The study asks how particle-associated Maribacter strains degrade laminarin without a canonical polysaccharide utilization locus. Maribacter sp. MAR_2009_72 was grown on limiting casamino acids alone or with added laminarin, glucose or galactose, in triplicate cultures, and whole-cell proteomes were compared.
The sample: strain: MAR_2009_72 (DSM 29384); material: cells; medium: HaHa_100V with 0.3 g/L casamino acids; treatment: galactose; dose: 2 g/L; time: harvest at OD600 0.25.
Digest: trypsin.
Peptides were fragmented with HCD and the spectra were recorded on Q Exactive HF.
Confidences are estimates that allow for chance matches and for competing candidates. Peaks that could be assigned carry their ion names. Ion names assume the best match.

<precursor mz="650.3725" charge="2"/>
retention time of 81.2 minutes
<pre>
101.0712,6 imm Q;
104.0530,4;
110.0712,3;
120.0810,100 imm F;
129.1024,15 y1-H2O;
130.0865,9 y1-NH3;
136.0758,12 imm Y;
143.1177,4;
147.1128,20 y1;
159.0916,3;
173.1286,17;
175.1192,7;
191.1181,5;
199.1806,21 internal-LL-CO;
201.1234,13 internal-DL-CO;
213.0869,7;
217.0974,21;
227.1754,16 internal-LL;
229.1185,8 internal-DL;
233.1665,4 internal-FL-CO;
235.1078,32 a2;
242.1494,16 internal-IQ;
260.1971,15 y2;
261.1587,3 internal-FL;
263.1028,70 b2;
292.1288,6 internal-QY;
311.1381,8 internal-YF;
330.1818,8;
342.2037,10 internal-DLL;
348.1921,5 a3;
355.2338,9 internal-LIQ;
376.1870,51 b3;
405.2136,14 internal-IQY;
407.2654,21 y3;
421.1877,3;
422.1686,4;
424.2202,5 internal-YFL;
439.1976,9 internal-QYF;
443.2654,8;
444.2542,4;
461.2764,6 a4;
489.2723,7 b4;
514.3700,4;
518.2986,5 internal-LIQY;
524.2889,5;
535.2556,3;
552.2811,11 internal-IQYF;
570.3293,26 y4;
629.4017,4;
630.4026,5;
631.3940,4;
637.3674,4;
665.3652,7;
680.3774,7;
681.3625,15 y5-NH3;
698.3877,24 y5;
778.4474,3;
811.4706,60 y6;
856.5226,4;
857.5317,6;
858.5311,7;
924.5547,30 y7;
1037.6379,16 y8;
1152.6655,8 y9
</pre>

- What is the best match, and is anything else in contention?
  FDLLIQYFLK (confidence 99%)

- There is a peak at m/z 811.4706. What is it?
  The peak at m/z 811.4706 is the ion y6, which here means the last 6 residues (IQYFLK), charge 1+.

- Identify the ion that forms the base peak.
  The signal at m/z 120.0810 corresponds to imm F, namely the immonium ion of phenylalanine.

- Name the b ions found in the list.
  b2, b3 and b4.